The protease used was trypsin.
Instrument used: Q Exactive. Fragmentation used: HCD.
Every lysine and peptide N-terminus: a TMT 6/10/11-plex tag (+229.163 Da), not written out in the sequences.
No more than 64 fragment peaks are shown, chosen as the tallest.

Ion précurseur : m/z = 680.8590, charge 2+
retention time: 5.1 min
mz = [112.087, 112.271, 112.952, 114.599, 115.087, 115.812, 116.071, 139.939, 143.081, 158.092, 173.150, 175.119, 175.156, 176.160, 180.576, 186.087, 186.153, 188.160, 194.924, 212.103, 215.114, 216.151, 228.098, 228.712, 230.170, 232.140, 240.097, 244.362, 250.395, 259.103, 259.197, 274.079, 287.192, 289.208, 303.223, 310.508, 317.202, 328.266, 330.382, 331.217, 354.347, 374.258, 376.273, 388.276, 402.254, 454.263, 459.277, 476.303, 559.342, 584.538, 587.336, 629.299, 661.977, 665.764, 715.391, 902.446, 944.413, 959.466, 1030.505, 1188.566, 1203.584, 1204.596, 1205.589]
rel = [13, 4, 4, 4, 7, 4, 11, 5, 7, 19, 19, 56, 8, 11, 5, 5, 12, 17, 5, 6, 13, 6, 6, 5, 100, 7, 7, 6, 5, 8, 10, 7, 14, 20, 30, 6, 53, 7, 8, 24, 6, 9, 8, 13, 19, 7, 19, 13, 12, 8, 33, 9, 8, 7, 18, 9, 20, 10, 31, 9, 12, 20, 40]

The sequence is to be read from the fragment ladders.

The precursor appears at m/z 680.8590 with charge 2+; its neutral mass is 1359.703 Da.

From the C-terminus, the y series, with water plus one proton (19.018) as its origin:
y1 175.119: +156.101 = R
y2 232.140: +57.021 = G
y 902.446: +670.306 = a stretch that the mass alone does not identify
y 959.466: +57.020 = G
Gap from the last y ion to MH+: 401.24 = tentatively A + T, after taking off the terminal +229.16, order unknown

b series, reading in from the N-terminus, initial value a proton (1.007):
b1 331.217: +330.210 = T with the terminal +229.16
b2 402.254: +71.037 = A
b3 459.277: +57.023 = G
b4 587.336: +128.059 = Q
b5 715.391: +128.055 = Q
b 1030.505: +315.114 = tentatively E + W, order unknown
From the end of the b ladder to the whole peptide (MH+, less water): 312.20 = possibly R + R

From b 1030.505, y 232.140 and the neutral mass: 99.07 = V

Result: TAGQQ[315.114]VGR, incomplete where a mass is shown.

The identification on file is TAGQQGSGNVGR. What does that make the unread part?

The gap of 315.114 is GSGN, calculated 315.118.
Peptide mass: 1359.706 Da (calculated).

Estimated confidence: confident, 99%
Peak annotations: 112.087 (imm. R-NH3); 158.092 (y1-NH3); 175.119 (y1); 215.114 (y2-NH3); 230.170 (whole tag); 232.140 (y2); 259.103 (int. SGN); 303.223 (a1); 331.217 (b1); 374.258 (a2); 402.254 (b2); 459.277 (b3); 559.342 (a4); 587.336 (b4); 629.299 (y7-NH3); 715.391 (b5); 902.446 (y9); 959.466 (y10); 1030.505 (b9)